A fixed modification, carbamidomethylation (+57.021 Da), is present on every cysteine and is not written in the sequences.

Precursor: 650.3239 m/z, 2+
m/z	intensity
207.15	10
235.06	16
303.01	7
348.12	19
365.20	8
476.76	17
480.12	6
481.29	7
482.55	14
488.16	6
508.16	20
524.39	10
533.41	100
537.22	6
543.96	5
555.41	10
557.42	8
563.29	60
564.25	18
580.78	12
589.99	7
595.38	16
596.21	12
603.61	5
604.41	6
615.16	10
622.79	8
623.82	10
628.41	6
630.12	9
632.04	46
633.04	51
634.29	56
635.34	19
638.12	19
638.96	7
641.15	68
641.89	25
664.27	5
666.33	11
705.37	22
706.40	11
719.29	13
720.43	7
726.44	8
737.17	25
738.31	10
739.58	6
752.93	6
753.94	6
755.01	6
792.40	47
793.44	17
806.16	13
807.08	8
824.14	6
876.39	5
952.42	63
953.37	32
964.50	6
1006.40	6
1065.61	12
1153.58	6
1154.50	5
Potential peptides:
#1 SFICSAAPTAFK | 99%
Chemical formula: C59H90N14O17S
Calculated mass: 1298.6329 Da
Precursor mass error: +0.3 ppm
Bond coverage: 9 of 11
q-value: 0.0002
Organism: Chlamydomonas reinhardtii
Residues whose order the peaks leave open: S1-F2, P8-T9
Matched peaks: 365.20: y3+; 563.29: y5+; 634.29: y6+; 705.37: y7+; 792.40: y8+; 952.42: y9+; 476.76: y9++; 1065.61: y10+; 533.41: y10++; 235.06: b2+; 348.12: b3+; 508.16: b4+; 595.38: b5+; 666.33: b6+; 737.17: b7+; 1006.40: b10+; 1153.58: b11+; 524.39: y10-H2O++; 719.29: b7-H2O+; 207.15: a2+; 480.12: a4+; 641.15: precursor-H2O++; 564.25: y5+ isotope; 635.34: y6+ isotope; 706.40: y7+ isotope; 720.43: b7-H2O+ isotope; 738.31: b7+ isotope; 793.44: y8+ isotope; 953.37: y9+ isotope; 1154.50: b11+ isotope

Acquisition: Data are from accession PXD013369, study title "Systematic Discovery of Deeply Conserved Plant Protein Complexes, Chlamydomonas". The sample was prepared from Chlamydomonas reinhardtii. Conditions of this sample: run type: fraction series; strain: UTEX 2337 (cell wall-less); material: whole cells; extract: nuclear extract (CelLytic PN kit); method: size exclusion fractionation (BioSep-SEC-s4000), Orbitrap Fusion; fraction: 14. The peptides come from proteins digested with trypsin. The fragment scans are low resolution (about ±0.5 m/z).